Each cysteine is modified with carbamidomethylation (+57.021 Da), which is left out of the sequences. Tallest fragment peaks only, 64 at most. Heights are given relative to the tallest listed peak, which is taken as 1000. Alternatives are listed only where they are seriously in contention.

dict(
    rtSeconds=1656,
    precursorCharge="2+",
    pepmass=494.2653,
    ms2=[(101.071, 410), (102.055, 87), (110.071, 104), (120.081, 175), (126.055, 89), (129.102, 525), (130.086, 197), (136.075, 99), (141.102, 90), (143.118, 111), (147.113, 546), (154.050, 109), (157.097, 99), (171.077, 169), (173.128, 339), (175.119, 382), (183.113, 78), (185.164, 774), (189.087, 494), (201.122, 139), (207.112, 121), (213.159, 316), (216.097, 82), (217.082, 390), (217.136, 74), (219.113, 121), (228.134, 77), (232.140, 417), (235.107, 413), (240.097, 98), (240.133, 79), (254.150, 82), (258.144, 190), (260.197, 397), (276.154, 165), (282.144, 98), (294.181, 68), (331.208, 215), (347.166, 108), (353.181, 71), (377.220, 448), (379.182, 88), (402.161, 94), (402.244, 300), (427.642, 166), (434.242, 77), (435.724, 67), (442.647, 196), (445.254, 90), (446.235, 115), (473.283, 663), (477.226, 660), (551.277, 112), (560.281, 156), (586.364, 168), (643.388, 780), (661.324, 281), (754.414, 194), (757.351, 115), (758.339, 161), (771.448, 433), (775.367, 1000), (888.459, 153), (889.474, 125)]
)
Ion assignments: {"175.119": "y1", "185.164": "a2", "213.159": "b2", "232.140": "y2", "347.166": "y3", "379.182": "y7-H2O++", "435.724": "y8-H2O++", "446.235": "y4", "560.281": "y5", "661.324": "y6", "757.351": "y7-H2O", "758.339": "y7-NH3", "775.367": "y7", "888.459": "y8"}
Matches: {"VLNTNVDGR": 0.99}
Modified residues: none | Formula: C40H70N14O15 | Calculated monoisotopic mass: 986.5145 Da | Matched intensity: 27% | Source protein: 40S ribosomal protein S18 (AXG93_3884s1150, A0A176W9K1) | Measured neutral mass: 986.516 Da | Order taken from the database: none

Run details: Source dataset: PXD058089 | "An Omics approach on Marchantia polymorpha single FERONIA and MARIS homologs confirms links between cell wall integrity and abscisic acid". Organism(s): Marchantia polymorpha. Sample details: run type: fraction series; material: thallus with rhizoids; pooled conditions: Tak-1, Tak-2, Mpfer-1, Mpmri-1; extract: strong cation exchange fractionation; fraction: SCX fraction 6. Proteins were subjected to digestion with trypsin. Instrument: Q Exactive Plus (fragmentation by HCD).